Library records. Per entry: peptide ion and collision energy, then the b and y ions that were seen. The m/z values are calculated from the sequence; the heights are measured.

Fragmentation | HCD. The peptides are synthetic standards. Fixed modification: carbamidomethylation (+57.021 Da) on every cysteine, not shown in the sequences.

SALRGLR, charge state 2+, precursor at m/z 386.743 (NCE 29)
614.410,3 y5
598.367,83 b6
485.283,28 b5
428.262,13 b4
345.224,66 y3
343.227,11 y6 2+
307.708,14 y5 2+
288.203,8 y2
272.160,8 b3
251.166,7 y4 2+
175.119,100 y1
159.076,61 b2

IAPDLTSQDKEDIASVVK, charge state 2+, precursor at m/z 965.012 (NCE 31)
1744.896,4 y16
1683.844,2 b16
1647.844,3 y15
1532.817,2 y14
1426.706,2 b13
1419.733,13 y13
1318.685,16 y12
1313.622,8 b12
1231.653,5 y11
1198.595,2 b11
1103.594,10 y10
1069.552,1 b10
988.567,8 y9
941.457,1 b9
908.470,16 y17 2+
872.952,100 y16 2+
860.472,6 y8
826.430,1 b8
824.425,3 y15 2+
792.891,1 b15 2+
766.912,14 y14 2+
731.430,4 y7
710.370,7 y13 2+
659.846,2 y12 2+
657.315,5 b12 2+
616.403,10 y6
611.340,3 b6
510.292,4 b5
503.319,8 y5
432.282,9 y4
397.208,6 b4
345.250,6 y3
246.181,24 y2
185.128,7 b2
147.113,14 y1

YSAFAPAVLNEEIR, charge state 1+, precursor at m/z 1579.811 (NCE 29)
1405.700,21 b13
1292.616,14 b12
1111.611,20 y10
1040.573,35 y9
807.404,35 b8
660.331,15 y5
417.246,54 y3
288.203,100 y2
175.119,62 y1

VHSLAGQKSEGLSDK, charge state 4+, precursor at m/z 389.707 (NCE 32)
863.447,17 y8
735.352,33 y7
693.368,14 b7
648.320,8 y6
565.309,6 b6
560.286,3 y11 2+
547.783,2 b11 2+
524.767,12 y10 2+
519.277,24 y5
519.272,24 b10 2+
508.288,13 b5
462.256,8 y4
437.251,29 b4
432.230,13 b13 3+
432.227,13 y8 2+
350.180,15 y10 3+
349.172,100 y3
324.167,46 b3
262.140,30 y2
237.135,72 b2
175.090,4 y3 2+
147.113,45 y1

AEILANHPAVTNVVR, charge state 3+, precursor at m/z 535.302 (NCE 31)
1177.644,1 y11
1106.607,1 y10
992.564,5 y9
855.505,88 y8
766.931,4 y14 2+
758.452,11 y7
749.394,1 b7
702.410,78 y13 2+
687.415,5 y6
645.867,100 y12 2+
616.325,2 b12 2+
589.325,59 y11 2+
588.346,10 y5
559.304,1 b11 2+
553.807,14 y10 2+
498.292,1 b5
496.785,20 y9 2+
487.299,3 y4
428.256,12 y8 2+
427.255,3 b4
375.201,1 b7 2+
373.256,2 y3
314.171,19 b3
294.677,1 y5 2+
274.187,2 y2
201.087,70 b2
175.119,8 y1

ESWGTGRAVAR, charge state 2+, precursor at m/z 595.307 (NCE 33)
1015.496,24 b10
944.458,5 b9
530.786,100 y10 2+
487.270,10 y9 2+
416.262,8 y4
394.230,4 y8 2+
345.224,5 y3
246.156,3 y2
175.119,49 y1

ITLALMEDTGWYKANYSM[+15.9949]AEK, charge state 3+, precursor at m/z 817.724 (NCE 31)
1220.562,24 y10
1119.016,23 y19 2+
1088.508,88 b19 2+
1062.474,59 y18 2+
1026.956,70 y17 2+
970.414,63 y16 2+
904.893,44 y15 2+
858.366,21 y7
840.372,25 y14 2+
782.859,27 y13 2+
581.260,15 y5
399.260,39 b4
347.193,15 y3
328.223,21 b3
215.139,100 b2
147.113,24 y1

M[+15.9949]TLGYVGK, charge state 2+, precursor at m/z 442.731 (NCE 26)
737.419,18 y7
681.328,1 b6
636.372,74 y6
582.259,2 b5
523.287,100 y5
466.266,13 y4
419.196,2 b4
369.213,1 y7 2+
362.174,8 b3
318.689,11 y6 2+
303.203,26 y3
249.090,30 b2
233.637,1 y4 2+
204.134,43 y2
147.113,10 y1